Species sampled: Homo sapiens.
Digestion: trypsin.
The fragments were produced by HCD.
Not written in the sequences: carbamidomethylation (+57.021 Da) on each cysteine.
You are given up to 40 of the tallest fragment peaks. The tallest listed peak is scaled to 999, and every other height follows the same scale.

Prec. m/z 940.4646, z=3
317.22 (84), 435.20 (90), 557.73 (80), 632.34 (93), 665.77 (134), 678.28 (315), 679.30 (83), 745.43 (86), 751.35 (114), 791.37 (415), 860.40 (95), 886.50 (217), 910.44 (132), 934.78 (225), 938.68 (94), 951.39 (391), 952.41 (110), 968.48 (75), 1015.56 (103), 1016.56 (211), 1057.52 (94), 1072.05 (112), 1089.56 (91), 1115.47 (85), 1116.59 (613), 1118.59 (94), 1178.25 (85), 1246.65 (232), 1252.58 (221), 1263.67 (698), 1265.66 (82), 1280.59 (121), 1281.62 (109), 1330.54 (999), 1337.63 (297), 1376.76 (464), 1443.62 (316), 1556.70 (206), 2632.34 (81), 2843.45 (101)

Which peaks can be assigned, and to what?
317.22,y3 +GIK
886.50,y8
1015.56,y9 +E
1116.59,y10 +T
1263.67,y11 +F
632.34,y11²⁺
1376.76,y12 +L
745.43,y13²⁺ +I
435.20,b3 +RYD
678.28,b5 +QD
791.37,b6 +L
951.39,b7 +C
557.73,b8²⁺ +Y
1330.54,b10 +TD
665.77,b10²⁺
1443.62,b11 +I
1556.70,b12 +L
1280.59,b21²⁺
1246.65,y11-NH3
934.78,p-NH3³⁺

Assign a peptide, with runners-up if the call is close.
- RYDQDLCYTDILFTEQERGVGIK 99%

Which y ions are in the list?
y3, y8, y9, y10, y11, y12 and y13.

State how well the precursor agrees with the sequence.
Compared with the calculated m/z (940.4605), the error amounts to +4.4 ppm.